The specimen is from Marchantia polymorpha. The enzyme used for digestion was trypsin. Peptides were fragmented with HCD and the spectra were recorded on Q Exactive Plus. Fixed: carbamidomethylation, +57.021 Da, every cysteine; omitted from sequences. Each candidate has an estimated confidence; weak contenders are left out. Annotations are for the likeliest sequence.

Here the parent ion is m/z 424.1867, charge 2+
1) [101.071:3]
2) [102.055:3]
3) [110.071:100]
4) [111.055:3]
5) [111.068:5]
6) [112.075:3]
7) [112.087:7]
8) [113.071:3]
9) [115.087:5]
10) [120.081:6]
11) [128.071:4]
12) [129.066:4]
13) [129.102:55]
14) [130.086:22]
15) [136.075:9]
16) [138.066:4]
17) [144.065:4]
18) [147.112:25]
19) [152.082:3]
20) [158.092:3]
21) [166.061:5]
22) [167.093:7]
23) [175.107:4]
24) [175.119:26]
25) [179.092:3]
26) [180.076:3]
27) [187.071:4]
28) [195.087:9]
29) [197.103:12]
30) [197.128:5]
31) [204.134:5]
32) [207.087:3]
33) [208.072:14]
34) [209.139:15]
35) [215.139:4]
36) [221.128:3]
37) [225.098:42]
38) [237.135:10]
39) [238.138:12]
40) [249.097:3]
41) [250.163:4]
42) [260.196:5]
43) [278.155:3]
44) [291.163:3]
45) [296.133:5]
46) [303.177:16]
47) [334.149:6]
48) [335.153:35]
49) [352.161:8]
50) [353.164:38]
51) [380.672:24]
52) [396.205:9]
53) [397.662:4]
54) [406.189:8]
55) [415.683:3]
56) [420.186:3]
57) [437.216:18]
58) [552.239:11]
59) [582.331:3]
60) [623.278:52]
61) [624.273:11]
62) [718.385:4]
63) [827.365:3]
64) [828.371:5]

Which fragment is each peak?
110.071  imm H
112.087  imm R-NH3
120.081  imm F
158.092  y1-NH3
175.119  y1
187.071  internal AD
197.103  a2
207.087  b2-H2O
225.098  b2
296.133  b3
380.672  y6²⁺
420.186  y3-NH3
437.216  y3
552.239  y4
623.278  y5

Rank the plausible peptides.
{"SHADFDR": 0.99}

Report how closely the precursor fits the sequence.
Using the theoretical m/z of 424.1883, one obtains an error of -3.8 ppm.